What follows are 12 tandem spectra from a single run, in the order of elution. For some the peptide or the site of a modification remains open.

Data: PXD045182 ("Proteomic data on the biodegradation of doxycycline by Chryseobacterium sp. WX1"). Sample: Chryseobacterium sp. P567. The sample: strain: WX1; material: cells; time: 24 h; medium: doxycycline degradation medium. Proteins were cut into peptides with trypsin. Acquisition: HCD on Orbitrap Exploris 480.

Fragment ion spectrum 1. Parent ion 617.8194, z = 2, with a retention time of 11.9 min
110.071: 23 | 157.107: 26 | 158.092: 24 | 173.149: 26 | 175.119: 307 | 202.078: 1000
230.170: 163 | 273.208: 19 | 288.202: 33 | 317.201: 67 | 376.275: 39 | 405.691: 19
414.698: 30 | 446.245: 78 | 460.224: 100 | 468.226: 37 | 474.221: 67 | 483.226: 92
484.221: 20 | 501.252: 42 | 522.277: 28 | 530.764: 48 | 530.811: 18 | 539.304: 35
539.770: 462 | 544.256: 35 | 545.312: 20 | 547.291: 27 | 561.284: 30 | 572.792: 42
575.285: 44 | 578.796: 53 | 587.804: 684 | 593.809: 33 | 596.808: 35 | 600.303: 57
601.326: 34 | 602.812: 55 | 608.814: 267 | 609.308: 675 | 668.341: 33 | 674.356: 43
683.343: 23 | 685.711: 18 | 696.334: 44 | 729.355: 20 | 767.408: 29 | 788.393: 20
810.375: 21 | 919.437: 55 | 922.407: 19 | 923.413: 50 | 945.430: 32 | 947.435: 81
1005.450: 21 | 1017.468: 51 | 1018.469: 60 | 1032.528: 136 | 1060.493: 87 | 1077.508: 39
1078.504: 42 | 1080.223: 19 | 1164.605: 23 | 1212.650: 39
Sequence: [TMT6plex]-SEVENHIR, carrying a sodium ion in place of a proton (+21.982 Da) at an undetermined site
Certainty: strong, 90%
From protein: Protein MgtC (EG352_11150, A0AAD0YVM9); Precursor neutral mass: 1233.624 Da
Assigned peaks:
110.071 → immonium H
157.107 → y1-18
158.092 → y1-17
175.119 → y1
230.170 → cleaved tag
288.202 → y2
317.201 → b1
468.226 → b2
474.221 → b6^2
522.277 → y4-17
530.764 → b7^2
539.304 → y4
608.814 → parent-18^2
609.308 → parent-17^2
668.341 → y5
696.334 → b4
767.408 → y6
810.375 → b5
919.437 → a6
947.435 → b6

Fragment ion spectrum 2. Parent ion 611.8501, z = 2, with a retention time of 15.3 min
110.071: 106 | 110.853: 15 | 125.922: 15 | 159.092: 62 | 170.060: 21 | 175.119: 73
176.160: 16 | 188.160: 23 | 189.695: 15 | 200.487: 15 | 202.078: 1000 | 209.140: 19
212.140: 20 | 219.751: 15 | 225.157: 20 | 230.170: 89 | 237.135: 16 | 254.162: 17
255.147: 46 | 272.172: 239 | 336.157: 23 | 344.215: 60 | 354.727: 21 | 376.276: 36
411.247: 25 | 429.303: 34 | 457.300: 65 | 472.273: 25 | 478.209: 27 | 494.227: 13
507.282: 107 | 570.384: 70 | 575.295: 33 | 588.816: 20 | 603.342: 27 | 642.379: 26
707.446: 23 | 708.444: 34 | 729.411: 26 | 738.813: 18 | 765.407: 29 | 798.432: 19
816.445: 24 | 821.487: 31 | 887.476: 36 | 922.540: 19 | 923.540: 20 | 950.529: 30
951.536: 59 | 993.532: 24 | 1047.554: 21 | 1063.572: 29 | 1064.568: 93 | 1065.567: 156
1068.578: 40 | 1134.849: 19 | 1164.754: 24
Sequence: [TMT6plex]-NILHNEPR as its M+1 isotope
Certainty: very strong, 99%
Calculated mass: 1220.6829 Da; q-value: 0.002; Precursor neutral mass: 1221.686 Da (M+1 peak)
Assigned peaks:
110.071 → immonium H
175.119 → y1
230.170 → cleaved tag
254.162 → y2-18
255.147 → y2-17
272.172 → y2
344.215 → b1
411.247 → b5^2
429.303 → a2
457.300 → b2
478.209 → internal-HNEP
570.384 → b3
707.446 → b4
708.444 → b4+i
765.407 → y6
821.487 → b5
922.540 → a6
923.540 → a6+i
950.529 → b6
951.536 → b6+i

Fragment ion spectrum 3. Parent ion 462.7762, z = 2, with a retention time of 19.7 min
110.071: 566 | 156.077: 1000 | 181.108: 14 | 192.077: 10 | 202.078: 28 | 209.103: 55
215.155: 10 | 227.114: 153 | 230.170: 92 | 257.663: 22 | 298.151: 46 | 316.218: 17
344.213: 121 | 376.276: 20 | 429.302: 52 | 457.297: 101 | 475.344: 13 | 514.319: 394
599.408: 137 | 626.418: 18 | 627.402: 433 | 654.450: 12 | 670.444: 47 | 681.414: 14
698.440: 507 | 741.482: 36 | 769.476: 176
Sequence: [TMT6plex]-NIGIAAH
Certainty: very strong, 99%
Calculated mass: 923.5392 Da; Precursor mass error: -1.4 ppm; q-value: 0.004; Precursor neutral mass: 923.538 Da
Assigned peaks:
110.071 → immonium H
156.077 → y1
209.103 → y2-18
227.114 → y2
230.170 → cleaved tag
298.151 → y3
316.218 → a1
344.213 → b1
429.302 → a2
457.297 → b2
514.319 → b3
599.408 → a4
627.402 → b4
670.444 → a5
681.414 → b5-17
698.440 → b5
741.482 → a6
769.476 → b6

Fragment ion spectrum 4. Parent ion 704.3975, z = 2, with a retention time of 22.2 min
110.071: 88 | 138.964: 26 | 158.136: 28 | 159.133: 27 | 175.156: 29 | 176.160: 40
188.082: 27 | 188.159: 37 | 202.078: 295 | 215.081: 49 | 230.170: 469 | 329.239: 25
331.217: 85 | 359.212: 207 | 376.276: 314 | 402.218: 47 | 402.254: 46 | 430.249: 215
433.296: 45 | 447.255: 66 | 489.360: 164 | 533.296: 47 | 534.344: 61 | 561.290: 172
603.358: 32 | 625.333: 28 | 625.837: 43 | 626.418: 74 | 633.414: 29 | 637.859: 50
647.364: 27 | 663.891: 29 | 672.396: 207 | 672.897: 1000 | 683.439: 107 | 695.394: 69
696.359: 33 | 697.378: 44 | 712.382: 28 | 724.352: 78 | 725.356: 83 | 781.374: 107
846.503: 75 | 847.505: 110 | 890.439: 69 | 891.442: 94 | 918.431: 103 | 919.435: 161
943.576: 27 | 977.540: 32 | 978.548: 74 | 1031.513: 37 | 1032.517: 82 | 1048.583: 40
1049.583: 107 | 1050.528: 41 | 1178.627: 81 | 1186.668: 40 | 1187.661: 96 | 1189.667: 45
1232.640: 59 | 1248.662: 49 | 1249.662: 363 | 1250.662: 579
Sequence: [TMT6plex]-EAMYGHLK[TMT6plex] as its M+1 isotope
Certainty: very strong, 99%
Calculated mass: 1405.7794 Da; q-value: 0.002; Precursor neutral mass: 1406.780 Da (M+1 peak)
Assigned peaks:
110.071 → immonium H
230.170 → cleaved tag
331.217 → a1
359.212 → b1
376.276 → y1
402.254 → a2
430.249 → b2
489.360 → y2
533.296 → a3
561.290 → b3
626.418 → y3
683.439 → y4
696.359 → a4
724.352 → b4
725.356 → b4+i
781.374 → b5
846.503 → y5
847.505 → y5+i
890.439 → a6
891.442 → a6+i
918.431 → b6
919.435 → b6+i
977.540 → y6
978.548 → y6+i
1031.513 → b7
1032.517 → b7+i
1048.583 → y7
1049.583 → y7+i

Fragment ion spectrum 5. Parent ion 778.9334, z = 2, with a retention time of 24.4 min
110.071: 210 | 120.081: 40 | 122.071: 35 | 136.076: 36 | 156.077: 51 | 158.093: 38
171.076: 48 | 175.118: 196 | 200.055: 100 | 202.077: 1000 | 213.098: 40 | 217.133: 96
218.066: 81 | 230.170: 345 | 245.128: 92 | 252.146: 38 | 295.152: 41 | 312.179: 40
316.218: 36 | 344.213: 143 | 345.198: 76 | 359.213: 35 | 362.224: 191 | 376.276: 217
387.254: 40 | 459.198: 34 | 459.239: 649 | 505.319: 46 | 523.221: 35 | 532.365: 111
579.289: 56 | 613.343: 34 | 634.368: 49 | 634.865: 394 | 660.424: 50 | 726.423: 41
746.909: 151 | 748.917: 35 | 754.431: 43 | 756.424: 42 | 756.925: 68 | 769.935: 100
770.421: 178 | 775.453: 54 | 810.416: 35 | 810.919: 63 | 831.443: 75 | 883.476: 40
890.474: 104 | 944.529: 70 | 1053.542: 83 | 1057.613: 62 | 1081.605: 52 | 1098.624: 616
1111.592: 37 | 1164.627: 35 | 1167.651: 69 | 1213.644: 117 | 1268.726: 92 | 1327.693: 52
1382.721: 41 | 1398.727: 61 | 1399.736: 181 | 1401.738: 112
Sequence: [TMT6plex]-NN[Deamidated]GTTIILSTHR
Certainty: very strong, 99%
Calculated mass: 1555.8521 Da; Precursor mass error: +0.1 ppm; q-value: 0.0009; Precursor neutral mass: 1555.852 Da
Assigned peaks:
110.071 → immonium H
158.093 → y1-17
175.118 → y1
230.170 → cleaved tag
295.152 → y2-17
312.179 → y2
316.218 → a1
344.213 → b1
459.239 → b2
613.343 → y5
726.423 → y6
769.935 → parent-18^2
770.421 → parent-17^2
831.443 → b6
944.529 → b7
1057.613 → b8
1081.605 → y10-17
1098.624 → y10
1213.644 → y11
1382.721 → b11

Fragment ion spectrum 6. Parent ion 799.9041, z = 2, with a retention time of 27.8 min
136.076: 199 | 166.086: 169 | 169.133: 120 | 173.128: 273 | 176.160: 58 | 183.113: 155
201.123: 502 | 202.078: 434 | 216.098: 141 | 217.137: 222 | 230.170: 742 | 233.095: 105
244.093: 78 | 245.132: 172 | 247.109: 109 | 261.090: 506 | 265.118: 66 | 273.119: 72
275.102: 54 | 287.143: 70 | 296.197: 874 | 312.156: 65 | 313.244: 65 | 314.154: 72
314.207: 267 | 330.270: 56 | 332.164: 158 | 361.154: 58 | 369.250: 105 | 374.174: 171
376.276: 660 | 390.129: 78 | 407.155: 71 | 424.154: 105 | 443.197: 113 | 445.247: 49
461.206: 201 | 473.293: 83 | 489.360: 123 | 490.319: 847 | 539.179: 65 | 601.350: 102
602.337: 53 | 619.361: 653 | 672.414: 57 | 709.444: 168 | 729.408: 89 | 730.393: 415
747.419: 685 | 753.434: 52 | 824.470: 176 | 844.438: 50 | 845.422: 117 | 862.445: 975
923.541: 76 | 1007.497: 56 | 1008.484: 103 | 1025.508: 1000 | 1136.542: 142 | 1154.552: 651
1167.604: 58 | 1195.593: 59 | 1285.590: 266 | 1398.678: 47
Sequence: ISLMEYDQENK[TMT6plex]
Certainty: strong, 90%
Calculated mass: 1597.7861 Da; Precursor mass error: +4.7 ppm; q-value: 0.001; Precursor neutral mass: 1597.794 Da
Assigned peaks:
136.076 → immonium Y
173.128 → a2
183.113 → b2-18
201.123 → b2
216.098 → internal-DQ-28
217.137 → internal-LM-28
230.170 → cleaved tag
233.095 → internal-ME-28
244.093 → internal-DQ
245.132 → internal-LM
261.090 → internal-ME
296.197 → b3-18
314.154 → internal-SLM-18
314.207 → b3
332.164 → internal-SLM
374.174 → internal-LME
376.276 → y1
407.155 → internal-YDQ
424.154 → internal-MEY
445.247 → b4
461.206 → internal-SLME
473.293 → y2-17
490.319 → y2
539.179 → internal-MEYD
601.350 → y3-18
602.337 → y3-17
619.361 → y3
729.408 → y4-18
730.393 → y4-17
747.419 → y4
844.438 → y5-18
845.422 → y5-17
862.445 → y5
1007.497 → y6-18
1008.484 → y6-17
1025.508 → y6
1136.542 → y7-18
1154.552 → y7
1285.590 → y8
1398.678 → y9

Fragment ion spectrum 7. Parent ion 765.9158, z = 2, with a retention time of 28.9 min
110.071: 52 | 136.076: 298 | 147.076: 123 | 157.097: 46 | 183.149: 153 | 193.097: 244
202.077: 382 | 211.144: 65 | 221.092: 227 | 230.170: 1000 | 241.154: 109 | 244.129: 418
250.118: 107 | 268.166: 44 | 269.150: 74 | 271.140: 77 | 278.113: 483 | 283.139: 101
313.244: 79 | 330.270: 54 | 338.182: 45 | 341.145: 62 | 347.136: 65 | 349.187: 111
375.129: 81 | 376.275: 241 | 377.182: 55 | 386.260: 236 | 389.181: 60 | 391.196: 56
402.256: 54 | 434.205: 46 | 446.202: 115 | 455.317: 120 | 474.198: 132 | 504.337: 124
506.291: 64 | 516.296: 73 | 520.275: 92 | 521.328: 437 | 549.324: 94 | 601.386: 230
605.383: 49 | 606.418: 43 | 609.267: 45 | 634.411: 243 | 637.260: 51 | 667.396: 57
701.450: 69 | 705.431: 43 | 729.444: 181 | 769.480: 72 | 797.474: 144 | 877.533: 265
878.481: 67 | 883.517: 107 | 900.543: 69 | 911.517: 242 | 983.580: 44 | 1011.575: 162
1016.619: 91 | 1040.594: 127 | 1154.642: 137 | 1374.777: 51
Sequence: GYGVNYIYK[TMT6plex]PQ
Certainty: strong, 90%
Calculated mass: 1529.8081 Da; Precursor mass error: +5.8 ppm; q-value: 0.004; From protein: DUF4595 domain-containing protein (EU348_17445, A0A411DR71); Precursor neutral mass: 1529.817 Da
Assigned peaks:
136.076 → immonium Y
147.076 → y1
193.097 → a2
221.092 → b2
230.170 → cleaved tag
244.129 → y2
250.118 → a3
271.140 → internal-GVN
278.113 → b3
349.187 → a4
377.182 → b4
391.196 → internal-NYI
434.205 → internal-YGVN
474.198 → b5-17
601.386 → y3
634.411 → internal-IYK[TMT6plex]
637.260 → b6-17
797.474 → internal-YIYK[TMT6plex]
877.533 → y5
1040.594 → y6
1154.642 → y7

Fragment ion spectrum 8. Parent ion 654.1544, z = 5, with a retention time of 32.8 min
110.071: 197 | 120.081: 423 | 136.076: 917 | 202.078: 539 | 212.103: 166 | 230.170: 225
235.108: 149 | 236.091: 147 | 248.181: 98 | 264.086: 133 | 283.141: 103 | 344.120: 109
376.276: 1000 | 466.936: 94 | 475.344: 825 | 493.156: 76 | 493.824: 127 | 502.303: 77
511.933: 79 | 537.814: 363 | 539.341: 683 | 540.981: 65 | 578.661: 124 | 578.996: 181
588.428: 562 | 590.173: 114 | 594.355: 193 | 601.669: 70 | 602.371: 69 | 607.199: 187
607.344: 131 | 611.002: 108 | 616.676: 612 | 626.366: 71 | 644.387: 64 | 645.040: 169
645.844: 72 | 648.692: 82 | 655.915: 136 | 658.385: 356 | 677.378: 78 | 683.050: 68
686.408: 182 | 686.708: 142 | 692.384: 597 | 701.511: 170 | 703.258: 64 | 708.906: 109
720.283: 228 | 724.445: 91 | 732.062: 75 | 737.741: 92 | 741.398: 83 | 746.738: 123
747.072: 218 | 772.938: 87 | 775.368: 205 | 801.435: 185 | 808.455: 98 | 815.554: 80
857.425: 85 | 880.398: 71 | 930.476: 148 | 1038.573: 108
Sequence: [TMT6plex]-K[TMT6plex]TQGLPLNHGDNNLNYVEN[Deamidated]FYK[TMT6plex]
Certainty: strong, 90%
Calculated mass: 3265.7340 Da; Precursor mass error: +0.5 ppm; Precursor neutral mass: 3265.736 Da
Assigned peaks:
110.071 → immonium H
120.081 → immonium F
136.076 → immonium Y
230.170 → cleaved tag
344.120 → internal-DNN
376.276 → y1
493.824 → b5^2
502.303 → b10^3
539.341 → y2
578.661 → b12^3
578.996 → b12^3+i
616.676 → b13^3
655.915 → b8^2
686.408 → y3
692.384 → b15^3
724.445 → b9^2
746.738 → b16^3
747.072 → b16^3+i
801.435 → y4
930.476 → y5

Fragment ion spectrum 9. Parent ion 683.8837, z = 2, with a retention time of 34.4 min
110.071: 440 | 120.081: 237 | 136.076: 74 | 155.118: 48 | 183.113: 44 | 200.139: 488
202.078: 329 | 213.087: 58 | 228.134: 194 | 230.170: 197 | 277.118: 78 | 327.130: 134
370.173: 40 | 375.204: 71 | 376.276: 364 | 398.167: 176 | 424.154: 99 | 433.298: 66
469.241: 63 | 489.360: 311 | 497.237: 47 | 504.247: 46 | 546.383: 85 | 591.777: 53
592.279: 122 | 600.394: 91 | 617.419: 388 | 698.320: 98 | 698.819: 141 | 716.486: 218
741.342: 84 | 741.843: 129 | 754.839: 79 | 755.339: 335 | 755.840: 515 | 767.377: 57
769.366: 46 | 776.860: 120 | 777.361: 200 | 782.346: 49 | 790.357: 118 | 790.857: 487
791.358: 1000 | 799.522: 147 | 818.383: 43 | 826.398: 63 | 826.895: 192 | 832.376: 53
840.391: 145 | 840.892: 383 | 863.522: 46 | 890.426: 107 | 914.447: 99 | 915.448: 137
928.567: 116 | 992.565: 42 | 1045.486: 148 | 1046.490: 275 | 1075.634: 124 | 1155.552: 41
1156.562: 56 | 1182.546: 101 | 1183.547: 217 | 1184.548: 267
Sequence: NIFEM[Oxidation]VQLK[TMT6plex]
Certainty: very strong, 99%
Calculated mass: 1365.7529 Da; Precursor mass error: -0.0 ppm; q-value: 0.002; From protein: Acetyl-coenzyme A carboxylase carboxyl transferase subunit alpha (accA, A0A411DHZ3); Precursor neutral mass: 1365.753 Da
Assigned peaks:
120.081 → immonium F
200.139 → a2
228.134 → b2
230.170 → cleaved tag
375.204 → b3
376.276 → y1
424.154 → internal-FEM[Oxidation]
489.360 → y2
504.247 → b4
600.394 → y3-17
617.419 → y3
716.486 → y4
799.522 → y5-64
863.522 → y5
928.567 → y6-64
992.565 → y6
1075.634 → y7-64

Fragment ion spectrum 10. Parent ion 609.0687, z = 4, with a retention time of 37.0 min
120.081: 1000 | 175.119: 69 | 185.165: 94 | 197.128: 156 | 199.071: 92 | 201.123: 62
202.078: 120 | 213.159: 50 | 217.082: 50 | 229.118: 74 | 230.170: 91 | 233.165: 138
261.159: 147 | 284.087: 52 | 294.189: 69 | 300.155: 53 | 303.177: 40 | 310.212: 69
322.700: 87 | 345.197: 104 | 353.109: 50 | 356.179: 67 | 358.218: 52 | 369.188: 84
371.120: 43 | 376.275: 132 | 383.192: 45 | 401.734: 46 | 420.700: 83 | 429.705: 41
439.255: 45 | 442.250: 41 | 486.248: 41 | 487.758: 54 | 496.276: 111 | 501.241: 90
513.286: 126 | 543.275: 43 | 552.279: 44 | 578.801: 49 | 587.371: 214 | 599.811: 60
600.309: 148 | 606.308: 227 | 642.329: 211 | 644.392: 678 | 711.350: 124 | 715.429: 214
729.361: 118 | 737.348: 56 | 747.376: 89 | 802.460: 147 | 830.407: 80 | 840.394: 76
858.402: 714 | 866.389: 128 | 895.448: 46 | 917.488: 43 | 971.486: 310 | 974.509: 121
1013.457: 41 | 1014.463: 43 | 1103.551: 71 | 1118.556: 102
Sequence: [TMT6plex]-DPAESEIFLVEGDSAGGT[Dehydrated]AK[TMT6plex]
Certainty: weak, 60%
Alternatives: [TMT6plex]-DPAESELFLVEGDSAGGT[Dehydrated]AK[TMT6plex] (very weak, 30%)
Precursor neutral mass: 2432.246 Da
Assigned peaks for the leading candidate:
120.081 → immonium F
185.165 → internal-LV-28
199.071 → internal-ES-18
201.123 → internal-VE-28
213.159 → internal-LV
217.082 → internal-ES
229.118 → internal-VE
230.170 → cleaved tag
233.165 → internal-IF-28
261.159 → internal-IF
294.189 → y4^2
322.700 → y5^2
345.197 → b1
358.218 → y6^2
376.275 → y1
401.734 → y7^2
442.250 → b2
487.758 → y9^2
513.286 → b3
543.275 → y10-18^2
552.279 → y10^2
587.371 → y4
642.329 → b4
644.392 → y5
711.350 → b5-18
715.429 → y6
729.361 → b5
802.460 → y7
830.407 → a6
840.394 → b6-18
858.402 → b6
917.488 → y8
971.486 → b7
974.509 → y9
1103.551 → y10
1118.556 → b8

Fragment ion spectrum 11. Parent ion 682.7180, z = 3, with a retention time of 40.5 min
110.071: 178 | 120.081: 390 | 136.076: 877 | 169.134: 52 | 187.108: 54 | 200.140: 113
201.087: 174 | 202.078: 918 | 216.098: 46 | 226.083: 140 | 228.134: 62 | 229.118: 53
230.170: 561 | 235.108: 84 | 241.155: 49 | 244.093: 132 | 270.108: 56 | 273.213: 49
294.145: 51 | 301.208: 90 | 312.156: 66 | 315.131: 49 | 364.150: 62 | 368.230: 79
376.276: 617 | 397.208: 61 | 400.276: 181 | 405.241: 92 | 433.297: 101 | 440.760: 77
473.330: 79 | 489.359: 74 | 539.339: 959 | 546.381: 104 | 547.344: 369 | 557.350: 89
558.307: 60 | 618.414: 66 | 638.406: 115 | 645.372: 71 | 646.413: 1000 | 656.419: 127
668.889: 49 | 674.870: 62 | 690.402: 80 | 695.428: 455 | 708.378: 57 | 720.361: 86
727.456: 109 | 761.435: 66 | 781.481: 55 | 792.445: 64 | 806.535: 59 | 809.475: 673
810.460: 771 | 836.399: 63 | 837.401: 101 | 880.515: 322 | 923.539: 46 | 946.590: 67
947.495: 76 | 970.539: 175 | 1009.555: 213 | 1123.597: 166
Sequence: [TMT6plex]-AVFVYAENIN[Deamidated]GVYK[TMT6plex]
Certainty: strong, 90%
Calculated mass: 2045.1239 Da; Precursor mass error: +4.0 ppm; Precursor neutral mass: 2045.132 Da
Assigned peaks:
120.081 → immonium F
136.076 → immonium Y
200.140 → internal-NI-28
201.087 → internal-AE
216.098 → internal-EN-28
226.083 → internal-EN-18
228.134 → internal-NI
229.118 → internal-IN[Deamidated]
230.170 → cleaved tag
235.108 → internal-YA
244.093 → internal-EN
273.213 → a1
301.208 → b1
315.131 → internal-AEN
364.150 → internal-YAE
376.276 → y1
400.276 → b2
539.339 → y2
547.344 → b3
618.414 → a4
638.406 → y3
646.413 → b4
695.428 → y4
781.481 → a5
809.475 → b5
810.460 → y5
880.515 → b6
923.539 → y6
1009.555 → b7
1123.597 → b8

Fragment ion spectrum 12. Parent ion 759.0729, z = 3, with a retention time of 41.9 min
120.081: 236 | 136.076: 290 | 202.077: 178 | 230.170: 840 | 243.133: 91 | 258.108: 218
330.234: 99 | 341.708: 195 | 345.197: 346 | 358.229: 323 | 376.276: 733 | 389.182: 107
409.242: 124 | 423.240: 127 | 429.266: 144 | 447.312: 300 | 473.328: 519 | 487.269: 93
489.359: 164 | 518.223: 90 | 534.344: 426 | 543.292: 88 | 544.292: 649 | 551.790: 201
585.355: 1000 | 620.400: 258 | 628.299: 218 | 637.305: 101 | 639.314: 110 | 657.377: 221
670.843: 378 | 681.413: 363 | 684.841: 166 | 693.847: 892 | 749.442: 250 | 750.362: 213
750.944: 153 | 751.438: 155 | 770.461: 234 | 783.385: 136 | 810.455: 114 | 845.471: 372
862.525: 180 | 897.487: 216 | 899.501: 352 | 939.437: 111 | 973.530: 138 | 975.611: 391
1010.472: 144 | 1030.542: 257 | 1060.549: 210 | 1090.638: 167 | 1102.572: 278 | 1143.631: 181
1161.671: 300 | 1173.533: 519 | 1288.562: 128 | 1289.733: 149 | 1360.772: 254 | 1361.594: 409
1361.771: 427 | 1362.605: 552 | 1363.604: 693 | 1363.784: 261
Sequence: [TMT6plex]-FDQYFSSNLEIEVPK[TMT6plex] as its M+1 isotope
Certainty: very weak, 35%
Precursor neutral mass: 2274.197 Da (M+1 peak)
Assigned peaks:
120.081 → immonium F
136.076 → immonium Y
230.170 → cleaved tag
376.276 → y1
473.328 → y2
783.385 → b4